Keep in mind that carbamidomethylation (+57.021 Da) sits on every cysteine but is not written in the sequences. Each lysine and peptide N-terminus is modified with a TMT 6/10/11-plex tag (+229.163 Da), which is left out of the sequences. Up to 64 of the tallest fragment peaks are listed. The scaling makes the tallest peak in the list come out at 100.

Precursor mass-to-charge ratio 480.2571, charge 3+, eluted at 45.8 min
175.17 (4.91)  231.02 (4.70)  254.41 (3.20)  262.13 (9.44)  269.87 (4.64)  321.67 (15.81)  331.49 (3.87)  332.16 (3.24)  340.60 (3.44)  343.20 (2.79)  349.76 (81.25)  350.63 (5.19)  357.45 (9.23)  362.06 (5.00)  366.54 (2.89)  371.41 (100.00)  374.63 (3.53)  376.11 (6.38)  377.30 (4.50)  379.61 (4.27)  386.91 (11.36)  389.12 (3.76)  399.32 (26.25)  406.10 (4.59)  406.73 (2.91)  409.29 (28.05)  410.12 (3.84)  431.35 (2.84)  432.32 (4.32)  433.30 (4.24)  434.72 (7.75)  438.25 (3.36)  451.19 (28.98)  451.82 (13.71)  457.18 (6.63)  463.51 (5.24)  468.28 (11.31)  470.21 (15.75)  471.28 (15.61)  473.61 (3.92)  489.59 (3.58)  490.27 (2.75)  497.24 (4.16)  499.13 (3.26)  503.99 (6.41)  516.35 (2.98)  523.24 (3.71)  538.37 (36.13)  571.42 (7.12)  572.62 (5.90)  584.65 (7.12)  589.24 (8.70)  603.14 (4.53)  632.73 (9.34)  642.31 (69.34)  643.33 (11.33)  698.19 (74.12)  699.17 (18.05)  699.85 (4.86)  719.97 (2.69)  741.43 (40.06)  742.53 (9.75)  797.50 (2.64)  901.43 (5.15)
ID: VLEAVCEFSR
P(correct): 99%
Modifications: only the fixed ones; Mass error: +0.4 ppm; Bonds covered: 7 of 9; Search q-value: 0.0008; Source protein: Rho family-interacting cell polarization regulator 1 (RIPOR1, Q6ZS17); Measured neutral mass: 1437.749 Da; Residues the ladder does not order: V1-E3
Marked peaks: y1 = 175.17, y2 = 262.13, y3 = 409.29, y4 = 538.37, y5 = 698.19, y5++ = 349.76, y6++ = 399.32, y7++ = 434.72, b3 = 571.42, b4 = 642.31, b4++ = 321.67, b5 = 741.43, b5++ = 371.41, b6 = 901.43, b6++ = 451.19, b8++ = 589.24, b9++ = 632.73, y3 isotope = 410.12, b4 isotope = 643.33, y5 isotope = 699.17, b5 isotope = 742.53

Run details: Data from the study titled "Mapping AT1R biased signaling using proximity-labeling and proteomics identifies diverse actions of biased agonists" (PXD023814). The sample under study is from Homo sapiens. The sample: material: cells (streptavidin-enriched proximity-labeled proteins); genotype: doxycycline-inducible AT1R-APEX overexpression; extract: biotin-streptavidin enrichment; method: TMT multiplexed labeling, Orbitrap. Cleaved with trypsin. Precursors were fragmented using CID. Expect fragment mass errors of up to 0.5 m/z.